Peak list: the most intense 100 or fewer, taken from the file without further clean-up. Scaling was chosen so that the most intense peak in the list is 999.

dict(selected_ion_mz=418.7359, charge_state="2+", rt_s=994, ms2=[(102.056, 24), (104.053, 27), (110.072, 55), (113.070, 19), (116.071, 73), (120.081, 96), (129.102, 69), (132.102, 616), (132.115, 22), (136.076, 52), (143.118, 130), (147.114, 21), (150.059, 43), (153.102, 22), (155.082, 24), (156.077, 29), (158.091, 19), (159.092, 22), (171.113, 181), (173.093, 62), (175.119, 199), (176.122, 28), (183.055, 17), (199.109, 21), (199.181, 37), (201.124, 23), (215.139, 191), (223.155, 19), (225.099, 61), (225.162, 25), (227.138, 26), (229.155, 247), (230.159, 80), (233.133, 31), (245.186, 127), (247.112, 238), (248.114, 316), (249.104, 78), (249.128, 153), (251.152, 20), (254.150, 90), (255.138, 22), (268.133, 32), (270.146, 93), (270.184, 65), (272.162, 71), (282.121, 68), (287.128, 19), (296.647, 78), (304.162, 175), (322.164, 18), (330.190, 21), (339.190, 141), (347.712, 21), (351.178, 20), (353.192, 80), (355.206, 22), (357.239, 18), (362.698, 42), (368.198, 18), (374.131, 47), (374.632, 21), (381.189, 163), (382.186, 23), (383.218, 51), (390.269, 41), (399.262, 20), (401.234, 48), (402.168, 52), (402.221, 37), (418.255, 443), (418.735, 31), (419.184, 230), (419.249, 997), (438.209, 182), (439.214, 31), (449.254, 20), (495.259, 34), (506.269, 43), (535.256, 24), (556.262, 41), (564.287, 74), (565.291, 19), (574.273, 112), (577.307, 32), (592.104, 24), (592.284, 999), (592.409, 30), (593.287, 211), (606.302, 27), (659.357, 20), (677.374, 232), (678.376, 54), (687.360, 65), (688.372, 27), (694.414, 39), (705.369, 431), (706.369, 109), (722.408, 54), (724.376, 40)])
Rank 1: SHGVGPGIL
Confidence: 99%
Also possible: none found
Mods: none
Formula: C37H61N11O11
Calculated monoisotopic mass: 835.4552 Da
Explained intensity: 44%
Bonds covered: 7 of 8
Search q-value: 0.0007
Precursor neutral mass: 835.457 Da
Order not shown by the fragments: S1-H2
Assigned peaks: y1 132.102, y2 245.186, y4 399.262, b2 225.099, b3 282.121, b4 381.189, b5 438.209, b6 535.256, b6++ 268.133, b7 592.284, b7++ 296.647, b8 705.369, b8++ 353.192, b7-H2O 574.273, b8-H2O 687.360, a7 564.287, a8 677.374, parent++ 418.735, int(GI-CO) 143.118, int(GP) 155.082, int(GI) 171.113, int(VGP) 254.150, int(HGVG) 351.178, Imm-H 110.072, b5 isotope 439.214, a7 isotope 565.291, b7 isotope 593.287, a8 isotope 678.376, b8 isotope 706.369

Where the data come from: The sample: organism: Desulfofundulus kuznetsovii; strain: TPOSR; material: cells; genotype: wild type; treatment: electron donor: butanol; dose: 5 mM; medium: sulfate basal medium with cobalt and vitamin B12; time: mid-exponential phase; setting: 55 °C. Proteins were proteolysed with trypsin. Instrument: Orbitrap Exploris 480 (fragmentation by HCD).